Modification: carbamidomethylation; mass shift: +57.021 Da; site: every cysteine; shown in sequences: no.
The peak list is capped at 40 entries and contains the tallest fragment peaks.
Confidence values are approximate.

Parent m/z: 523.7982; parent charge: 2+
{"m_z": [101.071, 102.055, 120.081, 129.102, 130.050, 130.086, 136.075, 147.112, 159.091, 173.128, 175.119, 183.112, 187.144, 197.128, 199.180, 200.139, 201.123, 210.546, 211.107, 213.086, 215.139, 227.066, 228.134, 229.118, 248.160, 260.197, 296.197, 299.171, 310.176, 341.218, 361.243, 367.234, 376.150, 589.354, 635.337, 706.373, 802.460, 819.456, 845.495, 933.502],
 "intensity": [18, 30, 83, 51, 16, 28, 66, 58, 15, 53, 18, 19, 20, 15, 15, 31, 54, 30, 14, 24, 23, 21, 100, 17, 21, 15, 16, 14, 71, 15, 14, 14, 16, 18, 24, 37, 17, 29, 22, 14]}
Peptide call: INIAIPDYK
Reliability: 99%
Formula: C49H79N11O14
Calculated mass: 1045.5808 Da
Mass error: +1.0 ppm
Matched intensity: 50%
Backbone bonds with an ion: 6 of 8
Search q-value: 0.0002
Source protein: Vacuolar protein sorting-associated protein 13A-like (LOC116293259, A0A6P8HV15)
Location: 1313-1321
Ion assignments:
129.102	y1-H2O
130.086	y1-NH3
136.075	imm. Y
147.112	y1
200.139	a2
211.107	b2-NH3
213.086	internal PD
228.134	b2
299.171	internal NIA
310.176	y2
341.218	b3
376.150	internal PDY
635.337	y5
706.373	y6
819.456	y7
933.502	y8

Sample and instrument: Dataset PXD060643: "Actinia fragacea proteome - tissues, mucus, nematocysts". Sample source (organism): Actinia fragacea. Conditions of this sample: material: nematocysts; extract: SDT buffer protein extract, trypsin digest. The protease used was trypsin. Acquired on Q Exactive HF.